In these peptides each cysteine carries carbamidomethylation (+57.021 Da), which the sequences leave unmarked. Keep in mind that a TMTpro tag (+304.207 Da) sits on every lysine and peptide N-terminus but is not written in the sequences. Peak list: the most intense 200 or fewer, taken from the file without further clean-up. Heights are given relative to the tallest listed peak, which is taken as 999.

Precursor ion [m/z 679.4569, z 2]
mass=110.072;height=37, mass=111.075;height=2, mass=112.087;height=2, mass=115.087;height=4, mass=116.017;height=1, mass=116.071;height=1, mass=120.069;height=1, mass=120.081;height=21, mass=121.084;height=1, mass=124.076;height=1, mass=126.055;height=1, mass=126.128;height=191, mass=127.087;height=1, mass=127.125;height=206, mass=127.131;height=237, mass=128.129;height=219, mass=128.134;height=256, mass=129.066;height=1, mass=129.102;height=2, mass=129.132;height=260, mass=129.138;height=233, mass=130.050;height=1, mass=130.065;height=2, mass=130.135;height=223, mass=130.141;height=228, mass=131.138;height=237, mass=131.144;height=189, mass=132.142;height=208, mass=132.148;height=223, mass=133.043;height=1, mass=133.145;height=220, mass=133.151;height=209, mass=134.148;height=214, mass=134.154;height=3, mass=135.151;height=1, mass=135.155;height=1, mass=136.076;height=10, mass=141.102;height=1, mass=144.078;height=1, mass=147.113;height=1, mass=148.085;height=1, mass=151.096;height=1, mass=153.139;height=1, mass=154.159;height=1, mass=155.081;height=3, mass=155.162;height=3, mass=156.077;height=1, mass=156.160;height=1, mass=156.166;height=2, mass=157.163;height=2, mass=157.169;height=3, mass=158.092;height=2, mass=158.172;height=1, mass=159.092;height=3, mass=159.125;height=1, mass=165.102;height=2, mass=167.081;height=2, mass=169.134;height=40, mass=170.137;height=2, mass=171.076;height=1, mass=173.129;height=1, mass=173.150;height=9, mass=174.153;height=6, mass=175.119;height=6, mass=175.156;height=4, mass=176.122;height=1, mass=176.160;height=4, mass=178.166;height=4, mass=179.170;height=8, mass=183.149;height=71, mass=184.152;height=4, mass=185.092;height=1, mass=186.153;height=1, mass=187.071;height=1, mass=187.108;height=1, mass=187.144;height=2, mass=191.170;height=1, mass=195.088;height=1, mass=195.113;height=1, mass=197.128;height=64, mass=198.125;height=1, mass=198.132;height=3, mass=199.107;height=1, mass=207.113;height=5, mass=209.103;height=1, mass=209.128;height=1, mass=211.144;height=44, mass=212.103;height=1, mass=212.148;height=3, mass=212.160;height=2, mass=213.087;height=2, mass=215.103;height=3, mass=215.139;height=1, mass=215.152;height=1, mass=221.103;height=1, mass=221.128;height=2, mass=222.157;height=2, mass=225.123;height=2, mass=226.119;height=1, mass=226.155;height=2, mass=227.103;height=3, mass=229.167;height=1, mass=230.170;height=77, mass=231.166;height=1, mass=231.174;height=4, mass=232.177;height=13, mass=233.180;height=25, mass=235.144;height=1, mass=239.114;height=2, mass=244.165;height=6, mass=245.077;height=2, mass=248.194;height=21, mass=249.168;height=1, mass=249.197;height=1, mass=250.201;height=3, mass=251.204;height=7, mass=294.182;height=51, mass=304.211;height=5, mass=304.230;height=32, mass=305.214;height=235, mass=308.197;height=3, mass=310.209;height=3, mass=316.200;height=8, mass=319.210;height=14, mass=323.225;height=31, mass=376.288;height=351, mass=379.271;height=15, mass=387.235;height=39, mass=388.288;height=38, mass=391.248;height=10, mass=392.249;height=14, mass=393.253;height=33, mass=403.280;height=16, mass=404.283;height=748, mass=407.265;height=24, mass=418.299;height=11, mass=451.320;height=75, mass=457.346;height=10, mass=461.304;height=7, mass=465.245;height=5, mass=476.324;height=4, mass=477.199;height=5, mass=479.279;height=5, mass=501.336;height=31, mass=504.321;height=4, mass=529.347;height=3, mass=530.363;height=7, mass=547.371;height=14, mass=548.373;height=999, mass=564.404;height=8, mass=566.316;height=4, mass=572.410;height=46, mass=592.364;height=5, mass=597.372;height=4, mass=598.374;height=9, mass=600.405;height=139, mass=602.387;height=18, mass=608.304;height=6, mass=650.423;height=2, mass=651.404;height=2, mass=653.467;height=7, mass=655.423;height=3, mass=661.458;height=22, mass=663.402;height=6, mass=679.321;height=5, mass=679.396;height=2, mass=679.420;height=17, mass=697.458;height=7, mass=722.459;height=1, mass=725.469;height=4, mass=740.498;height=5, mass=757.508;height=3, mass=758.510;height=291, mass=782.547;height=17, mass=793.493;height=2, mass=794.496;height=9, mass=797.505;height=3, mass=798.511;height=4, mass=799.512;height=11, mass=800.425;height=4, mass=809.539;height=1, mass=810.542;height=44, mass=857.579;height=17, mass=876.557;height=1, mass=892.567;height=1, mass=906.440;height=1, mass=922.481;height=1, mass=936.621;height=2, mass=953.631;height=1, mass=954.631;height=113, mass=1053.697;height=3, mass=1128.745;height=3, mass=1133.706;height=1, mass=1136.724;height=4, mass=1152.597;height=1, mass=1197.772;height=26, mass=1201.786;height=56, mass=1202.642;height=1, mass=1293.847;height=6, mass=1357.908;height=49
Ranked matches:
1) VPVPIPK (prob. 99%)
Molecular formula: C53[13C]14H114N10[15N]4O14 | Matched intensity: 88% | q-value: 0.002 | Source protein: Titin (TTN, A0A9F5I8Y1) | Protein's organism: Python bivittatus
Ions assigned:
| m/z | ion |
|---|---|
| 126.128 | reporter ion |
| 127.125 | reporter ion |
| 127.131 | reporter ion |
| 128.129 | reporter ion |
| 128.134 | reporter ion |
| 129.132 | reporter ion |
| 129.138 | reporter ion |
| 130.135 | reporter ion |
| 130.141 | reporter ion |
| 131.138 | reporter ion |
| 131.144 | reporter ion |
| 132.142 | reporter ion |
| 132.148 | reporter ion |
| 133.145 | reporter ion |
| 133.151 | reporter ion |
| 134.148 | reporter ion |
| 134.154 | reporter ion |
| 135.151 | reporter ion |
| 135.155 | reporter ion |
| 169.134 | int PV-CO |
| 170.137 | int PV-CO iso1 |
| 183.149 | int PI-CO |
| 184.152 | int PI-CO iso1 |
| 197.128 | int PV |
| 198.132 | int PV iso1 |
| 211.144 | int PI |
| 212.148 | int PI iso1 |
| 294.182 | int PVP |
| 305.214 | cleaved tag |
| 308.197 | int PIP |
| 310.209 | int VPI |
| 376.288 | a1 |
| 404.283 | b1 |
| 407.265 | int PVPI |
| 451.320 | y1 |
| 501.336 | b2 |
| 504.321 | int PVPIP |
| 530.363 | y2-H2O |
| 548.373 | y2 |
| 572.410 | a3 |
| 600.405 | b3 |
| 661.458 | y3 |
| 697.458 | b4 |
| 740.498 | y4-H2O |
| 758.510 | y4 |
| 782.547 | a5 |
| 810.542 | b5 |
| 857.579 | y5 |
| 954.631 | y6 |
| 1357.908 | parent |

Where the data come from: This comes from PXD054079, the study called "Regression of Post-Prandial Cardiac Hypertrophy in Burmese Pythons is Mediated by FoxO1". Species sampled: Python bivittatus. The sample: material: heart ventricle tissue; mixed: pooled feeding timepoints (TMT multiplex). The digestion used trypsin. Run on Q Exactive HF-X. Charge deconvolution was applied to those fragments whose charge was readable.